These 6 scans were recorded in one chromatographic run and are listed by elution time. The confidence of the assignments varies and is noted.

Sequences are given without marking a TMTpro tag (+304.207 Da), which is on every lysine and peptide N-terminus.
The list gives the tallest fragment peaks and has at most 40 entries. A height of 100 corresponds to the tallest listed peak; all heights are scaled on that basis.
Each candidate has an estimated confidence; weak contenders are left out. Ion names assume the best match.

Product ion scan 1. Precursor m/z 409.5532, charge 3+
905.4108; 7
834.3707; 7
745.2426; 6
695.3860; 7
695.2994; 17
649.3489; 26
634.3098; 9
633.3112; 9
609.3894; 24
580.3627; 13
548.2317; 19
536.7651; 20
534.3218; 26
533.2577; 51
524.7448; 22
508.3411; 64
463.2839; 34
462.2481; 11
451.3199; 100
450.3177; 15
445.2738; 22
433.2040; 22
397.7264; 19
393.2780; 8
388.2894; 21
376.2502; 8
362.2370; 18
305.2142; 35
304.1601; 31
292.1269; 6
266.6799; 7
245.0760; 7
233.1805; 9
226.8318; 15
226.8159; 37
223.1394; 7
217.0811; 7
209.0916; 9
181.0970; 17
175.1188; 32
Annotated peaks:
175.1188 → y1 +R
304.1601 → y2 +E
433.2040 → y3 +E
548.2317 → y4 +D
695.2994 → y5 +F
376.2502 → b1 +A
266.6799 → b2++ +R
397.7264 → b4++ +FD
462.2481 → b5++ +E
834.3707 → y6-NH3
305.2142 → tag ion
Matches: {"ARFDEER": "95%"}
Formula: C46[13C]7H84N14[15N]2O17
Precursor error: +0.1 ppm
Measured neutral mass: 1225.638 Da

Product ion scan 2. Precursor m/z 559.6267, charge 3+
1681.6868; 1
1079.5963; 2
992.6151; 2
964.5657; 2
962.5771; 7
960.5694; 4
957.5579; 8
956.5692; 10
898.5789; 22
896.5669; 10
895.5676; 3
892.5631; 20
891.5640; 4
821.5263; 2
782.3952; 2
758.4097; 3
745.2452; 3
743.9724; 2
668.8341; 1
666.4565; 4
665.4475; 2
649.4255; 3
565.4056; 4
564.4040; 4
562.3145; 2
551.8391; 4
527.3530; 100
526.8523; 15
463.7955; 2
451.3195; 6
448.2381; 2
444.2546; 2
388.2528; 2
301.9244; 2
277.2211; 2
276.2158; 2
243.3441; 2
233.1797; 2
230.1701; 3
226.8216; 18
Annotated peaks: none made
Matches: unassigned
Measured neutral mass: 1675.858 Da

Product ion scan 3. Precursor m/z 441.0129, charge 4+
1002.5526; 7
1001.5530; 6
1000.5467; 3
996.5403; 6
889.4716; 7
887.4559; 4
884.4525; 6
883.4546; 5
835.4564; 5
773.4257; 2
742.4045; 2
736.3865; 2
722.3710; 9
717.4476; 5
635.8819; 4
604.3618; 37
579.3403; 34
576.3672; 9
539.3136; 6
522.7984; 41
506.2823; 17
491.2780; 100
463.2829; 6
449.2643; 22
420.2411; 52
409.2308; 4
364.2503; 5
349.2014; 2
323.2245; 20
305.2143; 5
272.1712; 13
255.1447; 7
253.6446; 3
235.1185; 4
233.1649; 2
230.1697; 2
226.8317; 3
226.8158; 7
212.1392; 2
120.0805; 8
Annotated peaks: none made
Matches: unassigned
Measured neutral mass: 1760.022 Da

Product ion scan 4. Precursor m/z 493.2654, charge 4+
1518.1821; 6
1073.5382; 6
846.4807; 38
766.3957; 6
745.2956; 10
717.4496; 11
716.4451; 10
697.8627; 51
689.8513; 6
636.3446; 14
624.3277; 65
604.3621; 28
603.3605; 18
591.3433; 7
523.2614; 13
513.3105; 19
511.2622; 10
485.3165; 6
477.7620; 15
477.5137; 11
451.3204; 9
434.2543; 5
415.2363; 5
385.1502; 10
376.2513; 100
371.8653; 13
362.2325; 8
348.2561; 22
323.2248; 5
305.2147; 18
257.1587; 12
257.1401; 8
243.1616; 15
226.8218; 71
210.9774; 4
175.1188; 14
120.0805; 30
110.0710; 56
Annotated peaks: none made
Matches: no reliable match
Measured neutral mass: 1969.032 Da

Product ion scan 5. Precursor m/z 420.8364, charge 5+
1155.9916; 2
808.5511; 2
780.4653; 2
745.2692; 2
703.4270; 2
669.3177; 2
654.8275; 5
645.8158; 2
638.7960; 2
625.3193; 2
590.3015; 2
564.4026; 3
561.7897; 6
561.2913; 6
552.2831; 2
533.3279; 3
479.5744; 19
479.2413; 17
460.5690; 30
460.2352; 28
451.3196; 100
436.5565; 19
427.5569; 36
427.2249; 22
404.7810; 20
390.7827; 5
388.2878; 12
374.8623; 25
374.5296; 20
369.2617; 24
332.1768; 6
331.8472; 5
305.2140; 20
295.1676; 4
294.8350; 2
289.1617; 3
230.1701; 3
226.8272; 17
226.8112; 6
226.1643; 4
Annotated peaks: none made
Matches: unassigned
Measured neutral mass: 2099.146 Da

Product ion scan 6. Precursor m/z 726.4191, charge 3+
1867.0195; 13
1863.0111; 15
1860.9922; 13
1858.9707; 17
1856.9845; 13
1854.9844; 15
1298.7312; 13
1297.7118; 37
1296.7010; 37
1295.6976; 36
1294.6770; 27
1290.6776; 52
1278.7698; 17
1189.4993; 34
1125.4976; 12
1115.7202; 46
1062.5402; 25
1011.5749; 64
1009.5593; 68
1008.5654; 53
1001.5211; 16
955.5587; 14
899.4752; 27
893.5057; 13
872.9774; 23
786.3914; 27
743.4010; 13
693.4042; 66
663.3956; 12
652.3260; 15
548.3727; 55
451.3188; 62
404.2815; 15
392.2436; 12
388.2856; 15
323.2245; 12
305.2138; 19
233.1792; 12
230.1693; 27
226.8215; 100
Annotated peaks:
451.3188 → y1 +K
1115.7202 → y7
1278.7698 → y8 +Y
893.5057 → y13++
392.2436 → b1 +S
786.3914 → b5
899.4752 → b6 +L
1062.5402 → b7 +Y
305.2138 → tag ion
Matches: {"SSSGYLYPQVALRK": "50%", "another sequence or form": "50%"}
Measured neutral mass: 2176.235 Da

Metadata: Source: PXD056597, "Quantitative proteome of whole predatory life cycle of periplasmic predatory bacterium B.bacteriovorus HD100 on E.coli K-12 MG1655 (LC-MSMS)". In terms of species, the sample is from Bdellovibrio bacteriovorus HD100. Sample details: strain: HD100 and K-12 MG1655; material: cell pellet; genotype: wild type; medium: Ca/HEPES buffer. The proteins were cleaved with trypsin. The instrument was Orbitrap Fusion Lumos.